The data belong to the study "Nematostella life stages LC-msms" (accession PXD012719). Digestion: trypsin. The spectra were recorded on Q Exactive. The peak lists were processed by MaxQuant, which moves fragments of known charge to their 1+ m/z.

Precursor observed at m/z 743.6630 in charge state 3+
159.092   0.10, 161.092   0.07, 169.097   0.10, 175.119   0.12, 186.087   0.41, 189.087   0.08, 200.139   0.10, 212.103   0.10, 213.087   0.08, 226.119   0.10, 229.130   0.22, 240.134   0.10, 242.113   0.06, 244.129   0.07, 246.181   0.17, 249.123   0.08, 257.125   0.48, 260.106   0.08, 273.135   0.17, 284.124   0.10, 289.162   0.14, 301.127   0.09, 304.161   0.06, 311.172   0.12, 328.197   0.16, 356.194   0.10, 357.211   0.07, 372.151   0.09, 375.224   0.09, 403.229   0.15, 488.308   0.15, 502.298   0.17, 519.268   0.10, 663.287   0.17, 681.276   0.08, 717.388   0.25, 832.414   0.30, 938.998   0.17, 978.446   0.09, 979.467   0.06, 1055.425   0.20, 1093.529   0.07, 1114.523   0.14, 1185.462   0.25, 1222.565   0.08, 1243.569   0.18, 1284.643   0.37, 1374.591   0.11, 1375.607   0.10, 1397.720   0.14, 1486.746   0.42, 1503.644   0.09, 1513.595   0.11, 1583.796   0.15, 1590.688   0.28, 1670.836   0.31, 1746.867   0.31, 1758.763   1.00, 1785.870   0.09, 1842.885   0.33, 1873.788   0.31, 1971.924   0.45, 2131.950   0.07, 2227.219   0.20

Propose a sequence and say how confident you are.
GGAAVDPASEMEDDC[Carbamidomethyl]HVLEVK (prob. 99%)

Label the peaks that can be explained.
186.09: b3+, 229.13: a4+, 246.18: y2+, 257.13: b4+, 284.12: DPA internal, 328.20: a5+, 356.19: b5+, 357.21: y3-H2O+, 375.22: y3+, 488.31: y4+, 1114.52: y9+, 1243.57: y10+, 1374.59: y11+, 1503.64: y12+, 1590.69: y13+, 1758.76: y15+, 1873.79: y16+

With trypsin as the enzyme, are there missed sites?
None present.

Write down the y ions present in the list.
y2, y3, y4, y9, y10, y11, y12, y13, y15 and y16.

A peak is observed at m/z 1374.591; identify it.
The peak at m/z 1374.591 is y11+: the last 11 residues (MEDDCHVLEVK), charge 1+.